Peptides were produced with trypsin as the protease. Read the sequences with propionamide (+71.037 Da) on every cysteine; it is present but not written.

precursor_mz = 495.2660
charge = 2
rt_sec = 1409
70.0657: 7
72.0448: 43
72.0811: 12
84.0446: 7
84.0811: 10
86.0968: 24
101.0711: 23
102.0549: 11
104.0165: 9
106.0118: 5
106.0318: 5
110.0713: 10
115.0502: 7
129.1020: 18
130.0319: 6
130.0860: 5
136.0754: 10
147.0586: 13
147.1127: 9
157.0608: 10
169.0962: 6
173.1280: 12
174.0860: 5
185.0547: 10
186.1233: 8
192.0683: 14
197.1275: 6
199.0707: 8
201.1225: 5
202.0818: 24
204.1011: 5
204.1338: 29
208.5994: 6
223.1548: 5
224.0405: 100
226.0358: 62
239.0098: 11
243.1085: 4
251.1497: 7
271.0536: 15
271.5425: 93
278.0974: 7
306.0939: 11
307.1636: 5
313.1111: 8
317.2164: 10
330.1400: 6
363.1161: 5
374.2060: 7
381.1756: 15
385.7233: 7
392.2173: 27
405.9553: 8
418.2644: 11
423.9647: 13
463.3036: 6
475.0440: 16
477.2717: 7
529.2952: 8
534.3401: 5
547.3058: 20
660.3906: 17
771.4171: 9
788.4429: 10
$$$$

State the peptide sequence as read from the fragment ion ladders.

Precursor m/z 495.2660 at 2+ works out to 988.517 Da neutral mass.

y series (read from the C-terminus; start 19.018, water plus a proton):
y1 147.1127: +128.0949 = K
y2 204.1338: +57.0211 = G
y3 317.2164: +113.0826 = L/I
y4 418.2644: +101.0480 = T
y5 547.3058: +129.0414 = E
y6 660.3906: +113.0848 = L/I
y7 788.4429: +128.0523 = Q
Final y -> MH+: 201.08 = a mass that would fit N + S

b series, read from the N-terminus, starting from a proton (1.007):
b2 202.0818: +201.0745 = a mass that would fit N + S
b3 330.1400: +128.0582 = Q

These steps get as far as [201.0745]QLETLGK, leaving the gaps open. Leu and Ile weigh the same, so both are written L.

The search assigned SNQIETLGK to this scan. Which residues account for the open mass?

Gap 201.0745 -> SN (201.075)
Its calculated mass is 988.519 Da, and the precursor gives 988.517.

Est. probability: 0.99
Peak identities: 147.1127 -> y1, 204.1338 -> y2, 317.2164 -> y3, 418.2644 -> y4, 547.3058 -> y5, 660.3906 -> y6, 788.4429 -> y7, 202.0818 -> b2, 330.1400 -> b3, 129.1020 -> y1-H2O, 130.0860 -> y1-NH3, 186.1233 -> y2-H2O, 201.1225 -> y4-NH3 2+, 529.2952 -> y5-H2O, 771.4171 -> y7-NH3, 385.7233 -> y7-H2O 2+, 185.0547 -> b2-NH3, 313.1111 -> b3-NH3, 174.0860 -> a2, 84.0446 -> imm. E-H2O, 84.0811 -> imm. K-NH3, 86.0968 -> imm. L/I, 101.0711 -> imm. Q, 102.0549 -> imm. E